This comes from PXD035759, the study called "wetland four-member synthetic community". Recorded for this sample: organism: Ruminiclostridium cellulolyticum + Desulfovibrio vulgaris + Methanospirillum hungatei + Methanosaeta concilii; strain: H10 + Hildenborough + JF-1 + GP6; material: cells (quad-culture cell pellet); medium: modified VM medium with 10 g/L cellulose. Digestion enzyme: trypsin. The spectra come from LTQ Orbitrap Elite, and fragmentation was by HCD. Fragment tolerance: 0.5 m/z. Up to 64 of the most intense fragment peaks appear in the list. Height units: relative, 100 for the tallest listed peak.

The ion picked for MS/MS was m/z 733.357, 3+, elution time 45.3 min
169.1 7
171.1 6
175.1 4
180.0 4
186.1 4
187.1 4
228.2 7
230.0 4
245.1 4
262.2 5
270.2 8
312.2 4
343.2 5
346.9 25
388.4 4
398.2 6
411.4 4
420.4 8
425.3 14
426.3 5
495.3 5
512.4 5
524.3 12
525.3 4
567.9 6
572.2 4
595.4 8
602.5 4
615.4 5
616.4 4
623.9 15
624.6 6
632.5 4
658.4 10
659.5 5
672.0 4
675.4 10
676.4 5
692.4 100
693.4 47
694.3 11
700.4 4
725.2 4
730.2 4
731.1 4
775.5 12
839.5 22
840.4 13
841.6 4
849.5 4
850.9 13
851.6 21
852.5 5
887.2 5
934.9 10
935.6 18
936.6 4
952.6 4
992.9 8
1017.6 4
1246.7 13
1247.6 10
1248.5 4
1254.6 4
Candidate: GLVQNYGGDLNDLM(ox)PAVYSR
How sure: 0.99
Other candidates: nothing close
Elemental formula: C95H148N26O32S
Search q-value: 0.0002
From protein: cellulase (Ccel_2162, B8I471)
Protein's organism: Ruminiclostridium cellulolyticum
Precursor neutral mass: 2197.049 Da
Order taken from the database: G1-L2, G7-L10, N11-D12, S19-R20
What each peak is:
  171.1 b2
  262.2 y2
  270.2 b3
  346.9 y6(2+)
  398.2 b4
  420.4 y7(2+)
  425.3 y3
  426.3 y3+i
  495.3 b5-17
  512.4 b5
  524.3 y4
  525.3 y4+i
  595.4 y5
  623.9 b12(2+)
  658.4 b6-17
  659.5 b6-17+i
  675.4 b6
  676.4 b6+i
  692.4 y6
  693.4 y6+i
  839.5 y7
  840.4 y7+i
  952.6 y8
  1017.6 b10
  1246.7 b12
  1247.6 b12+i